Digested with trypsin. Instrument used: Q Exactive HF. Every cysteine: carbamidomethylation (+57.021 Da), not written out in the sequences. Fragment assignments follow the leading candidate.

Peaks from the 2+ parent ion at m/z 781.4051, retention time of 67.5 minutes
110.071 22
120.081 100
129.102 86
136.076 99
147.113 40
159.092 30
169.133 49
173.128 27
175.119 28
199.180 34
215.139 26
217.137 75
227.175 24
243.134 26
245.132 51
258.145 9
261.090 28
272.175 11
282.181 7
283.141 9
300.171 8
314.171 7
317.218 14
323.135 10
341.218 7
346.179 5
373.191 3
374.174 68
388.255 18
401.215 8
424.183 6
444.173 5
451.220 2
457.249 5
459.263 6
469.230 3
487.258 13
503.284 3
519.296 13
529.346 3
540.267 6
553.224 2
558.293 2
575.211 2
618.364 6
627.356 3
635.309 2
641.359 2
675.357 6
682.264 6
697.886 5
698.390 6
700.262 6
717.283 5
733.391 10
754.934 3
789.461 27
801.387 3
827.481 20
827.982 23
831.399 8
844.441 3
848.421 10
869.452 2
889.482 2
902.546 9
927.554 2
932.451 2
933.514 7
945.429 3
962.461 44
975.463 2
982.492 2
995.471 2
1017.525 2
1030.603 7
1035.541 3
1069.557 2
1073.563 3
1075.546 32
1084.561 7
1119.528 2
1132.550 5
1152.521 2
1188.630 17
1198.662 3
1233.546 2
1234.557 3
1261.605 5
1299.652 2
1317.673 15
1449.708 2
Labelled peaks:
y1 +K	147.113
y3 +AV	317.218
y4 +A	388.255
y5 +M	519.296
y6 +V	618.364
y7 +D	733.391
y8 +D	848.421
y9 +N	962.461
y10 +L	1075.546
y11 +L	1188.630
y12 +E	1317.673
b2 +IM	245.132
b3 +E	374.174
b4 +L	487.258
y1-H2O	129.102
y8-NH3	831.399
y9-NH3	945.429
y12-H2O	1299.652
a2	217.137
a3	346.179
a4	459.263
int. LLN	341.218
int. VMAA	373.191
int. NDDV	444.173
Best hit: IMELLNDDVMAAVK, probability 99%
Modifications: none